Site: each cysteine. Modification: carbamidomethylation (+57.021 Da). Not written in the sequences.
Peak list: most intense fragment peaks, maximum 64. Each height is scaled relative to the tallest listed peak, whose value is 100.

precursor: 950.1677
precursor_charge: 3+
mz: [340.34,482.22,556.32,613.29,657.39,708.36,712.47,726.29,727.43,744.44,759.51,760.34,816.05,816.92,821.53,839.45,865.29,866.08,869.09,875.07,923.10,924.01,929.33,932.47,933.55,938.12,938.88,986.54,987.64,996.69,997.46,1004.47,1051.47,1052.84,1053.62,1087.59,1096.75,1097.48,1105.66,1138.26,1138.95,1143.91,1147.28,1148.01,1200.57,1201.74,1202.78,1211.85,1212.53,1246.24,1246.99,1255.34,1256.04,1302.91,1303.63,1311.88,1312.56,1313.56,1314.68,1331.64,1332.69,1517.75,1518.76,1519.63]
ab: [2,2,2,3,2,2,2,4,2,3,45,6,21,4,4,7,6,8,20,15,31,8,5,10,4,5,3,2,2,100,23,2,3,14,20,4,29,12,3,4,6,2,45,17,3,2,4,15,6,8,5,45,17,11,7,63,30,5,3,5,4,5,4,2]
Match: LILSETSIFDVLPNFFYHSNQVVR[Label:13C(6)15N(4)]
Conf.: 99%
PTMs: a heavy SILAC label on R24 | Calculated mass: 2847.4835 Da | Precursor error: -0.8 ppm | Share of listed intensity explained: 65% | Backbone bonds with an ion: 11 of 23 | Species: Homo sapiens
Fragment matches:
712.47 → y6
1517.75 → y12
759.51 → y12++
816.05 → y13++ +L
923.10 → y15++ +DV
996.69 → y16++ +F
1052.84 → y17++ +I
1096.75 → y18++ +S
1147.28 → y19++ +T
1211.85 → y20++ +E
1255.34 → y21++ +S
1311.88 → y22++ +L
875.07 → y22+++
340.34 → b3 +LIL
556.32 → b5 +SE
657.39 → b6 +T
744.44 → b7 +S
1004.47 → b9 +IF
1331.64 → b12 +DVL
1087.59 → y18-H2O++
1138.26 → y19-H2O++
1202.78 → y20-H2O++
1246.24 → y21-H2O++
1302.91 → y22-H2O++
839.45 → b8-H2O
1200.57 → b11-H2O
1201.74 → b11-H2O M+1
1518.76 → y12 M+1

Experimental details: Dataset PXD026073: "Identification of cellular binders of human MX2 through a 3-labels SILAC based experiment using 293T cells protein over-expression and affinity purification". The sample derives from Homo sapiens. Experimental condition: strain: 293T; material: cell lysate; extract: streptavidin affinity purification. The enzyme used for digestion was trypsin. The experiment used LTQ Orbitrap Velos as its mass spectrometer. Expect fragment mass errors of up to 0.5 m/z.